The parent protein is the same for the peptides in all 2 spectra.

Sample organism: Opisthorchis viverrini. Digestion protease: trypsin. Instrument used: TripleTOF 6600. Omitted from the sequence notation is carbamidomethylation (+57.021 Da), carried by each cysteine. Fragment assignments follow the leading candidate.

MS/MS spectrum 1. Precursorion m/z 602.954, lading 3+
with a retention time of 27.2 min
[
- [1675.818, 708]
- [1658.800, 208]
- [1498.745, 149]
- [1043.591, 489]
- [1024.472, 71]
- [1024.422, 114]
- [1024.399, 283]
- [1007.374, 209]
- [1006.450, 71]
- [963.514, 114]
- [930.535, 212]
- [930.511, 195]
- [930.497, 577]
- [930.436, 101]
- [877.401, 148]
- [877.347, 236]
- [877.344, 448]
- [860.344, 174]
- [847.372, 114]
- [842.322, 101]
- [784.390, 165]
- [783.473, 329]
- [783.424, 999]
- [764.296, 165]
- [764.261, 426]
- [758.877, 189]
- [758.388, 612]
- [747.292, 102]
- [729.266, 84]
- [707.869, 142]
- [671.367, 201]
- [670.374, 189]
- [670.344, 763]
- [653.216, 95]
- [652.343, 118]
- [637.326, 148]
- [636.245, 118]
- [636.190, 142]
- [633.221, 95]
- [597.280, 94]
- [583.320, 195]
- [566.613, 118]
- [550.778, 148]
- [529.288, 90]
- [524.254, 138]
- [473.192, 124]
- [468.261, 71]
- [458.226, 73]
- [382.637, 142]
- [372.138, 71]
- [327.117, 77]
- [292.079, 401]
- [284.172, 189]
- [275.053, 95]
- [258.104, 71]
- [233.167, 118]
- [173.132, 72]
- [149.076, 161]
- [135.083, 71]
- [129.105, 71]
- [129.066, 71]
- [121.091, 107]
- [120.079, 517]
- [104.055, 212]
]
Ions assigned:
y2 +HK: 284.172
y5 +DAL: 583.320
y6 +S: 670.344
y7 +I: 783.424
y8 +F: 930.511
y9 +L: 1043.591
y12^2+ +NEQ: 707.869
y13^2+ +T: 758.388
y14 +C: 1675.818
b2 +MC: 292.079
b6: 764.261
b7 +L: 877.347
b8 +F: 1024.422
y6-H2O: 652.343
y13-NH3: 1498.745
y14-NH3: 1658.800
b7-NH3: 860.344
precursor-NH3^3+: 597.280
imm M: 104.055
imm F: 120.079
ID: MCTNEQLFISDALHK, probability 99%

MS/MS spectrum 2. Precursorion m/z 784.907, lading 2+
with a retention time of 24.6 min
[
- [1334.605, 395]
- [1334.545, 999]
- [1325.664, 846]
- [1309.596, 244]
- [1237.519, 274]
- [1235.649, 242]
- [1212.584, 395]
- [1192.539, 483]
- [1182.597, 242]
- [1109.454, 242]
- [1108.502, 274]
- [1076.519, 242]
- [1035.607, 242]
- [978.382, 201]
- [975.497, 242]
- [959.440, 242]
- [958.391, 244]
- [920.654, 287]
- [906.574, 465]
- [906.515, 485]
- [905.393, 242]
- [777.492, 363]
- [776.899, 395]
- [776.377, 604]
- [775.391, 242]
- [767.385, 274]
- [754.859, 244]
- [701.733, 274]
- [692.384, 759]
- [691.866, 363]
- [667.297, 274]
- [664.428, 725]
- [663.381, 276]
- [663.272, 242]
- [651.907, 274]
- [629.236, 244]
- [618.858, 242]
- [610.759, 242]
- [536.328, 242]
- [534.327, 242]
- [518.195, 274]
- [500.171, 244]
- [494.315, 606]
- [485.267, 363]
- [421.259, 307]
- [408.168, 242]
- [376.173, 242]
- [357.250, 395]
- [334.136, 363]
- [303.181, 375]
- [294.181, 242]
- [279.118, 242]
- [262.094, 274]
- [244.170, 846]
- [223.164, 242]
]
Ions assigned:
y2 +PK: 244.170
y3 +L: 357.250
y4 +H: 494.315
y7 +IAV: 777.492
y12^2+: 691.866
b3 +ADF: 334.136
b6 +SNQ: 663.272
b8 +EI: 905.393
b11 +AVH: 1212.584
b12 +L: 1325.664
b5-NH3: 518.195
internal IAVH: 421.259
ID: ADFSNQEIAVHLPK, probability 99%

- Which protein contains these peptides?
  Serpin domain-containing protein (T265_11935, A0A074YX56).

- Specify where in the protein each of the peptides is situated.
  ADFSNQEIAVHLPK (266-279), MCTNEQLFISDALHK (313-327).

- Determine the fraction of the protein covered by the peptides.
  Covered residues: 29/387 (7%).